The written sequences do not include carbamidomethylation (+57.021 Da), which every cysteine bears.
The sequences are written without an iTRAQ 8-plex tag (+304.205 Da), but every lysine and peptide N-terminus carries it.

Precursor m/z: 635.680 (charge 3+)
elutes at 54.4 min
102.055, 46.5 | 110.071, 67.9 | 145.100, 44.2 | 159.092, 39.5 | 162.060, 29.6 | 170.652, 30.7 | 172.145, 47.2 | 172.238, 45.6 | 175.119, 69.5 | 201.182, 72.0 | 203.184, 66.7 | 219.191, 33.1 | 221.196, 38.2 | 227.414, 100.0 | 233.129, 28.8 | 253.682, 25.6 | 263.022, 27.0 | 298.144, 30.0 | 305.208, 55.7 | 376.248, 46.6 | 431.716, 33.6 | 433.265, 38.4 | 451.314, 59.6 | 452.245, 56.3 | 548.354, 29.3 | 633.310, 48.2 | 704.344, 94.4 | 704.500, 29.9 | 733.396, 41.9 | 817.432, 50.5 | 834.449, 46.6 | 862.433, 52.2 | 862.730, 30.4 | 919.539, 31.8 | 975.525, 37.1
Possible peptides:
1. AGWNELLIASFSHR - high, 99%
Intensity explained: 39%
Bonds covered: 9 of 13
Order not shown by the fragments: W3-N4, S10-H13
Matched peaks:
102.055, 46.5 [immonium E] | 110.071, 67.9 [immonium H] | 145.100, 44.2 [?] | 159.092, 39.5 [immonium W] | 162.060, 29.6 [?] | 170.652, 30.7 [?] | 172.145, 47.2 [?] | 172.238, 45.6 [?] | 175.119, 69.5 [y1] | 201.182, 72.0 [?] | 203.184, 66.7 [?] | 219.191, 33.1 [?] | 221.196, 38.2 [?] | 227.414, 100.0 [?] | 233.129, 28.8 [?] | 253.682, 25.6 [?] | 263.022, 27.0 [?] | 298.144, 30.0 [?] | 305.208, 55.7 [?] | 376.248, 46.6 [b1] | 431.716, 33.6 [?] | 433.265, 38.4 [b2] | 451.314, 59.6 [?] | 452.245, 56.3 [?] | 548.354, 29.3 [?] | 633.310, 48.2 [y5] | 704.344, 94.4 [y6] | 704.500, 29.9 [?] | 733.396, 41.9 [b4] | 817.432, 50.5 [y7] | 834.449, 46.6 [?] | 862.433, 52.2 [b5] | 862.730, 30.4 [?] | 919.539, 31.8 [?] | 975.525, 37.1 [b6]

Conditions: Taxon: Capra hircus. The digest was prepared with trypsin. MS/MS acquired on Q Exactive HF.